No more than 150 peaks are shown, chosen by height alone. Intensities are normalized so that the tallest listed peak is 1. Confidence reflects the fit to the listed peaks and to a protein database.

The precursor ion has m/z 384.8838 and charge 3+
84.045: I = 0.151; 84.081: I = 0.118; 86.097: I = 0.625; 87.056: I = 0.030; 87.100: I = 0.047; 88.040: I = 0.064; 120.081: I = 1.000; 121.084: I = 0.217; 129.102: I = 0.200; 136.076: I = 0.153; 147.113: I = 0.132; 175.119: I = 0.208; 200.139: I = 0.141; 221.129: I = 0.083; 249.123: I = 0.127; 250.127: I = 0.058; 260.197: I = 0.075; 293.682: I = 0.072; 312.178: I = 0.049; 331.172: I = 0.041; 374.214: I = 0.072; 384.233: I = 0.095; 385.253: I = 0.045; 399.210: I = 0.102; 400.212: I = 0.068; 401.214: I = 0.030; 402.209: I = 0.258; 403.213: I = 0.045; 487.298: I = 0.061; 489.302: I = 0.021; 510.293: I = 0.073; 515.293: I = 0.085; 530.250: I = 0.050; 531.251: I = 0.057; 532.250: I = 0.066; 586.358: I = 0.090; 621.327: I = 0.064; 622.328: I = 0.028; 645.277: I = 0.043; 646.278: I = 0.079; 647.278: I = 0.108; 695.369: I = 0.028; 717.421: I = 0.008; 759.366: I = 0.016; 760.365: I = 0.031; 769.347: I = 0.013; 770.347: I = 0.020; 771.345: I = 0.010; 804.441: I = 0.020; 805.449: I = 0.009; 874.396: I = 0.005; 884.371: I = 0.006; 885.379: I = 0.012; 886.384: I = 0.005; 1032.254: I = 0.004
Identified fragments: 147.113 = y1 +K | 260.197 = y2 +L | 510.293 = y4 +SY | 331.172 = b3 +SRS | 402.209 = b4 +A | 515.293 = b5 +L | 129.102 = y1-H2O | 621.327 = y5-NH3 | 374.214 = a4 | 487.298 = a5 | 84.045 = imm. Q-NH3 | 84.081 = imm. K-NH3 | 86.097 = imm. L/I | 136.076 = imm. Y | 87.100 = imm. L/I isotope | 403.213 = b4 isotope | 622.328 = y5-NH3 isotope
Putative peptide: SRSALQSYLK
Reliability: 99%
Mods: none | Chemical formula: C50H85N15O16 | Precursor mass error: -0.3 ppm | Share of listed intensity explained: 42% | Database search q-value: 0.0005 | Protein match: Transcription termination factor 2 (Ttf2, Q5NC05) | Position in protein: 838-847 | Order taken from the database: S1-S3, S7-Y8

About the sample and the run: Material from Mus musculus was analysed. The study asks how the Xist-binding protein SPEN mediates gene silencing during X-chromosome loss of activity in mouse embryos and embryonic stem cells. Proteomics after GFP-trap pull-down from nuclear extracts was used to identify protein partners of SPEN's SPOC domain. Sample conditions: material: nuclear extract; extract: GFP-trap immunoprecipitate. The protease here was trypsin. The peptide ions were fragmented by HCD; the mass spectrometer was Q Exactive HF-X.